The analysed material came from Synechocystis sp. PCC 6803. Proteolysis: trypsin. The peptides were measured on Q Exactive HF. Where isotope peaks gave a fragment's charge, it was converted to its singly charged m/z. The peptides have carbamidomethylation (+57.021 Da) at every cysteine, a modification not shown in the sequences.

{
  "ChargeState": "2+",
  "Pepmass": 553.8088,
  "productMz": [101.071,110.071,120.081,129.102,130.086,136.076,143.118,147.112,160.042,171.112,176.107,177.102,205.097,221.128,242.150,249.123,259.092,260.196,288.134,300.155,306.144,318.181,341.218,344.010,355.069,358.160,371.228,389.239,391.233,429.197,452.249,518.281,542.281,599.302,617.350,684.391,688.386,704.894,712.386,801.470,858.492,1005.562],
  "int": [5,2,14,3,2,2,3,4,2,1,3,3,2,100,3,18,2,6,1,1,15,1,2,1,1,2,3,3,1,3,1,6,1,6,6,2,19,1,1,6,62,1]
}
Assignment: TFGLAVEEIK
Match probability: 99%
Competing matches: none
Modifications: none
Chemical formula: C51H83N11O16
Monoisotopic mass: 1105.6019 Da
Error: +1.0 ppm
Cleavages seen: 9 of 9
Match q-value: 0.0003
Source protein: Soluble hydrogenase 42 kD subunit (sll1559, P74281)
Organism: Synechocystis sp.
Observed mass: 1105.603 Da
Order not fixed by the main ion series: none
Peak labels:
* 120.081 = imm. F
* 129.102 = y1-18
* 130.086 = y1-17
* 143.118 = int(GL-28)
* 147.112 = y1
* 171.112 = int(GL)
* 177.102 = int(FG-28)
* 205.097 = int(FG)
* 221.128 = a2
* 242.150 = int(GLA)
* 249.123 = b2
* 259.092 = int(EE)
* 260.196 = y2
* 288.134 = b3-18
* 300.155 = int(AVE)
* 306.144 = b3
* 318.181 = int(FGL)
* 341.218 = int(GLAV)
* 358.160 = int(VEE)
* 371.228 = y3-18
* 389.239 = y3
* 429.197 = int(AVEE)
* 518.281 = y4
* 617.350 = y5
* 688.386 = y6
* 801.470 = y7
* 858.492 = y8
* 1005.562 = y9